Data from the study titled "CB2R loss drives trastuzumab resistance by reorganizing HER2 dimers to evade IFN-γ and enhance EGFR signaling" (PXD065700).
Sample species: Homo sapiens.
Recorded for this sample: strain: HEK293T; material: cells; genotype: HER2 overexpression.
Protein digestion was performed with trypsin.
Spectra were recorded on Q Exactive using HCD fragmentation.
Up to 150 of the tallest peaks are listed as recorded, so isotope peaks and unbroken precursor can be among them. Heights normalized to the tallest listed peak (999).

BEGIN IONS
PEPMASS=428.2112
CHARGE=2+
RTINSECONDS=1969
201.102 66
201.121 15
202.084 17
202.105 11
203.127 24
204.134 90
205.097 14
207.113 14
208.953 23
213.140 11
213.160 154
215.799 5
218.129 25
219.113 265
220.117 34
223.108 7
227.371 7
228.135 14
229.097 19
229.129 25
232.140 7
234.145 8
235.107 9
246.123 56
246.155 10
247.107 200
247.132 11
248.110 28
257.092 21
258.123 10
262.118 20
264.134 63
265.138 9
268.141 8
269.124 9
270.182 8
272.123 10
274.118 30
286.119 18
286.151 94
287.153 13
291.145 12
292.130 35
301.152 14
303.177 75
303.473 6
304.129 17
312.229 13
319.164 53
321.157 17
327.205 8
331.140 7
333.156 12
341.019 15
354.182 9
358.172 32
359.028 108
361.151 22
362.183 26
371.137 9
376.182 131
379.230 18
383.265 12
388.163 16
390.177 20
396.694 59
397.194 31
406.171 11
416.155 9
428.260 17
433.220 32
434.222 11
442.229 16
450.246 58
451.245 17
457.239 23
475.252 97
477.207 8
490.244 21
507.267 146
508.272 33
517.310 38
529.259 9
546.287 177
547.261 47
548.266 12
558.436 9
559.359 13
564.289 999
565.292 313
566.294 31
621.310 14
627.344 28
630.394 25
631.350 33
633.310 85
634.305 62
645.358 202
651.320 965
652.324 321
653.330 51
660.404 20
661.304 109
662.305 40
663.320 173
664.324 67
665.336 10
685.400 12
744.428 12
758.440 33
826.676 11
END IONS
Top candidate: (cam)-FSGGFGAR (90%)
Modified residues: carbamidomethylation on the N-terminus
Formula: C38H54N12O11
Theoretical neutral mass: 854.4035 Da
Share of listed intensity explained: 54%
Backbone bonds with an ion: 6 of 7
Order taken from the database: A7-R8
Peak annotations:
| m/z | ion |
|---|---|
| 246.155 | y2+ |
| 303.177 | y3+ |
| 450.246 | y4+ |
| 507.267 | y5+ |
| 564.289 | y6+ |
| 651.320 | y7+ |
| 205.097 | b1+ |
| 292.130 | b2+ |
| 406.171 | b4+ |
| 229.129 | y2-NH3+ |
| 286.151 | y3-NH3+ |
| 433.220 | y4-NH3+ |
| 490.244 | y5-NH3+ |
| 547.261 | y6-NH3+ |
| 633.310 | y7-H2O+ |
| 274.118 | b2-H2O+ |
| 331.140 | b3-H2O+ |
| 388.163 | b4-H2O+ |
| 264.134 | a2+ |
| 321.157 | a3+ |
| 202.084 | int. SGG |
| 262.118 | int. GGF |
| 333.156 | int. GFGA |
| 265.138 | a2+ 13C |
| 287.153 | y3-NH3+ 13C |
| 434.222 | y4-NH3+ 13C |
| 451.245 | y4+ 13C |
| 508.272 | y5+ 13C |
| 548.266 | y6-NH3+ 13C |
| 565.292 | y6+ 13C |
| 566.294 | y6+ 13C2 |
| 652.324 | y7+ 13C |
| 653.330 | y7+ 13C2 |